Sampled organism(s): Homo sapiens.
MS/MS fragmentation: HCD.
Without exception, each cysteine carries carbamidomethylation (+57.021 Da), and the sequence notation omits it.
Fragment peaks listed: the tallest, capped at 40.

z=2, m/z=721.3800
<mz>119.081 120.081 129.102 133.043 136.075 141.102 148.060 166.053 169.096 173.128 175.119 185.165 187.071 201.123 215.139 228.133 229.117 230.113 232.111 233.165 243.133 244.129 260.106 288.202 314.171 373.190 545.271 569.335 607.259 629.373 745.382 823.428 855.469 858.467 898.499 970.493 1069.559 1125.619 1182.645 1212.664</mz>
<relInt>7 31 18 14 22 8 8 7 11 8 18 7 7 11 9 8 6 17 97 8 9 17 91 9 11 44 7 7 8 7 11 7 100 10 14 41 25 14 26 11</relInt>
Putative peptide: CVLVDPEQVVQR
Probability: 99%
Mass error: +4.1 ppm
Explained intensity: 60%
Protein: Interleukin-18-binding protein (IL18BP, O95998)
Location: 150-161
Taxon: Homo sapiens
Order not fixed by the main ion series: C1-V2, P6-E7, Q8-Q11
Fragment matches:
m/z 133.04: a1
m/z 175.12: y1
m/z 228.13: internal QV
m/z 232.11: a2
m/z 260.11: b2
m/z 373.19: b3
m/z 629.37: y5
m/z 855.47: y7
m/z 970.49: y8
m/z 1069.56: y9
m/z 1182.65: y10